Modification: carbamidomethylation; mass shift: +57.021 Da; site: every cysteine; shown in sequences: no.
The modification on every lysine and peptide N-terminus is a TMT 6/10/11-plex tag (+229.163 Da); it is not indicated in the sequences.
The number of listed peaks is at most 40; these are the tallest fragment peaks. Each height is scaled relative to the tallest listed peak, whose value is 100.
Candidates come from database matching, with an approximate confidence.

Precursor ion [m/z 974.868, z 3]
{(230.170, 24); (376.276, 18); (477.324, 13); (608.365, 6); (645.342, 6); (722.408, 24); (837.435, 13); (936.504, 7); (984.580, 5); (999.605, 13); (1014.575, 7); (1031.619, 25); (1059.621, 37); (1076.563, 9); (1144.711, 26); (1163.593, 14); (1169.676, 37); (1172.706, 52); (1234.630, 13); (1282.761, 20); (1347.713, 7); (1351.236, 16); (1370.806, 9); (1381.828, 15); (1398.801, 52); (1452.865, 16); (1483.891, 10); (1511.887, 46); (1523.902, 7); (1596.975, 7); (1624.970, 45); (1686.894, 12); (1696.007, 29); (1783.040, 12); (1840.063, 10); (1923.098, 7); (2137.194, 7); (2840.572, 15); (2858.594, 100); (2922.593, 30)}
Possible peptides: {"GQTEGKIPELLASGM[Oxidation]VDNMTK": "near certain"}
Modified residues: oxidation on M15
Molecular formula: C117[13C]12H219N28[15N]3O40S2
Theoretical neutral mass: 2921.5811 Da
Explained intensity: 66%
From protein: Leukocyte elastase inhibitor (SERPINB1, P30740)
Species: Homo sapiens
Precursor neutral mass: 2921.582 Da
Fragment matches:
376.276: y1 +K
477.324: y2 +T
608.365: y3 +M
722.408: y4 +N
837.435: y5 +D
936.504: y6 +V
645.342: b4
1059.621: b6 +GK
1172.706: b7 +I
1398.801: b9 +PE
1511.887: b10 +L
1624.970: b11 +L
1696.007: b12 +A
1783.040: b13 +S
1840.063: b14 +G
1076.563: y8-CH4SO
1163.593: y9-CH4SO
1234.630: y10-CH4SO
1347.713: y11-CH4SO
1686.894: y14-CH4SO
1923.098: b15-CH4SO
2137.194: b17-CH4SO
1144.711: a7
1370.806: a9
1483.891: a10
1596.975: a11
2922.593: precursor
230.170: cleaved tag

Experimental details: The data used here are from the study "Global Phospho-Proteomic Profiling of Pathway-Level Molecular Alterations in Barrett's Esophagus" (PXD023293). Sample from Homo sapiens. Peptides were generated by digestion with trypsin. Mass spectrometer: Q Exactive HF-X. Where isotope peaks gave a fragment's charge, it was converted to its singly charged m/z.